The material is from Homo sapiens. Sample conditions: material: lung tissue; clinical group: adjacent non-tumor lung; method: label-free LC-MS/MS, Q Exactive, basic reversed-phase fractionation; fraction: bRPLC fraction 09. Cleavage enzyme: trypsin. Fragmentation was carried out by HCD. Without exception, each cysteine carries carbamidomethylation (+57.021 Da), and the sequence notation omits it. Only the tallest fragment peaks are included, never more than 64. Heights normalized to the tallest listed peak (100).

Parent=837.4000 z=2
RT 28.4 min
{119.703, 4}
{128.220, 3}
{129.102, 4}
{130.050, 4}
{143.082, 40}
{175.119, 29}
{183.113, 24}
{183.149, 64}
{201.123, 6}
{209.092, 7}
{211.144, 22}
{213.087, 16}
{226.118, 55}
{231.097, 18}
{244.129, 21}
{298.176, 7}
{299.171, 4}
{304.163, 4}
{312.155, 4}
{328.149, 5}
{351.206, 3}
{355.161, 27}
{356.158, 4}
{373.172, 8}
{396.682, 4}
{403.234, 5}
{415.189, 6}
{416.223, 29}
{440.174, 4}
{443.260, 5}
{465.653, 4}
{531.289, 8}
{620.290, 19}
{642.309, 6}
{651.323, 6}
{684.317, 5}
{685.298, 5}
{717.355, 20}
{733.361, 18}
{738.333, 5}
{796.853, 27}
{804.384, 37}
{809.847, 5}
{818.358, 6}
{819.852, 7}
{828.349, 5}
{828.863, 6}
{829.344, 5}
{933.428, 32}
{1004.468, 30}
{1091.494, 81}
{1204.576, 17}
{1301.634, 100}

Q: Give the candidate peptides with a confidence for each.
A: {"[Carbamyl]-VTEPISAESGEQVER": "firm"}

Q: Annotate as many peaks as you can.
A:
* 175.119 = y1
* 304.163 = y2
* 403.234 = y3
* 531.289 = y4
* 717.355 = y6
* 804.384 = y7
* 933.428 = y8
* 1004.468 = y9
* 1091.494 = y10
* 1204.576 = y11
* 1301.634 = y12
* 651.323 = y12(2+)
* 143.082 = b1
* 244.129 = b2
* 373.172 = b3
* 642.309 = y5-18
* 226.118 = b2-18
* 355.161 = b3-18
* 183.113 = internal IS-18
* 183.149 = internal PI-28
* 201.123 = internal IS
* 211.144 = internal PI
* 213.087 = internal TE-18
* 231.097 = internal TE
* 298.176 = internal PIS
* 328.149 = internal TEP

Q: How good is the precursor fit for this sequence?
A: The calculated value is m/z 837.4025, and the resulting error is -3.0 ppm.

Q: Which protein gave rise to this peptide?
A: Apolipoprotein L1 (APOL1, O14791), residues 306 to 320.

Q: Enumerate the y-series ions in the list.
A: y1, y2, y3, y4, y6, y7, y8, y9, y10, y11 and y12.

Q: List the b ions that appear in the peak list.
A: b1, b2 and b3.